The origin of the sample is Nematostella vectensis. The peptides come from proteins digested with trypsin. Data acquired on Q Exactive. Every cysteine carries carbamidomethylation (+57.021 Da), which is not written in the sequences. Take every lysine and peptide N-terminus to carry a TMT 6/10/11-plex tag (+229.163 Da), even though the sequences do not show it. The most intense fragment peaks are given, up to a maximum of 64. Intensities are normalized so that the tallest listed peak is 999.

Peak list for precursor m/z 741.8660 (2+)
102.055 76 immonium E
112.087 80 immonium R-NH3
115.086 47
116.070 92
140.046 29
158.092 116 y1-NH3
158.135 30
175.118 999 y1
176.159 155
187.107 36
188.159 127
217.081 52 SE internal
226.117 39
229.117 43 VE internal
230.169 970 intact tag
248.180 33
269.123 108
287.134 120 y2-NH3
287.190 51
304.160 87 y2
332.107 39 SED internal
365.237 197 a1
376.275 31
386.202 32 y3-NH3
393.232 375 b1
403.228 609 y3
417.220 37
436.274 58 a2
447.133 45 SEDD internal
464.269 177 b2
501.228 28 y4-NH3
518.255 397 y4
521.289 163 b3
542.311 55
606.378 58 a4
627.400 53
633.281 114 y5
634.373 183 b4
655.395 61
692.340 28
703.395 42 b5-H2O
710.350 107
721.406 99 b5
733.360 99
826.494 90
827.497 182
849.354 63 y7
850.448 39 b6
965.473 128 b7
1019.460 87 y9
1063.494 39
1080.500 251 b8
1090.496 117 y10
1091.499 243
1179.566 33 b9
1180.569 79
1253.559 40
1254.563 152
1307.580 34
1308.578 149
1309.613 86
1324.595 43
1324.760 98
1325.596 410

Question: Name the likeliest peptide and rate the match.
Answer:
  YAGLSEDDVER [0.99]

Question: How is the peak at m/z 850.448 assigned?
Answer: m/z 850.448 is labelled b6, which refers to the first 6 residues (YAGLSE), charge 1+.